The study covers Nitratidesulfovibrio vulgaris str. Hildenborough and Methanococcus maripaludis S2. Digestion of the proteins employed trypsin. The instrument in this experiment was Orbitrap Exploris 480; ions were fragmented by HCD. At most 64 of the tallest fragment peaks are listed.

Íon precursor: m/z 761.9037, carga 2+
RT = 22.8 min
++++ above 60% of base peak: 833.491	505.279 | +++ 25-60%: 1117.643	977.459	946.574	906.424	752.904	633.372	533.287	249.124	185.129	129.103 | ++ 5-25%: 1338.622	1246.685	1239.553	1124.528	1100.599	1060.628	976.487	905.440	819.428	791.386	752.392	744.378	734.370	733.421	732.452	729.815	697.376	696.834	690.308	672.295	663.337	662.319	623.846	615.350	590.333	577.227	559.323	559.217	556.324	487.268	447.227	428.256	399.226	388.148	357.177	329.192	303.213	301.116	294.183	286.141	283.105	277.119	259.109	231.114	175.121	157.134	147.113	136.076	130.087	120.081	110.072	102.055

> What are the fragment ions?
147.11 y1 | 294.18 y2 | 505.28 y4 | 633.37 y5 | 833.49 y7 | 946.57 y8 | 1060.63 y9 | 1117.64 y10 | 559.32 y10++ | 1246.69 y11 | 623.85 y11++ | 697.38 y12++ | 277.12 b2 | 577.23 b5 | 690.31 b6 | 129.10 y1-H2O | 130.09 y1-NH3 | 487.27 y4-H2O | 259.11 b2-H2O | 388.15 b3-H2O | 559.22 b5-H2O | 672.30 b6-H2O | 102.06 a1 | 249.12 a2 | 662.32 a6 | 752.90 precursor-H2O++ | 283.11 int EGN-H2O | 301.12 int EGN | 120.08 imm(F)

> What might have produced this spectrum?
EFEGNITVKPNFK [99%]
Probably co-isolated: IAVDFANGATTNAEK/2 at m/z 761.38, with 185.13 b2 | 399.23 b4 | 663.34 y6 | 734.37 y7 | 905.44 y9